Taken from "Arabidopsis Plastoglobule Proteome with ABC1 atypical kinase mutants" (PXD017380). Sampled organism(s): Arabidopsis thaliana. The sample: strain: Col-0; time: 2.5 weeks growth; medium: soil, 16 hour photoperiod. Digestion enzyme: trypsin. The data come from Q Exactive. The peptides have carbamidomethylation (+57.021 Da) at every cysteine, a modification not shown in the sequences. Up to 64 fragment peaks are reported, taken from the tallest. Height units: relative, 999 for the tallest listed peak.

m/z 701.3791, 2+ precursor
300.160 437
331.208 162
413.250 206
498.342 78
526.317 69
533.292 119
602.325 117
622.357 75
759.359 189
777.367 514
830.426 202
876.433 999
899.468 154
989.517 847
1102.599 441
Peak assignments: 533.29: y5 | 777.37: y7 | 876.43: y8 | 989.52: y9 | 1102.60: y10 | 300.16: b3 | 526.32: b5 | 759.36: y7-H2O
Shortlist:
1. GLELLVS[+27.9949]EGESIK: 0.35
Precursor neutral mass: 1400.744 Da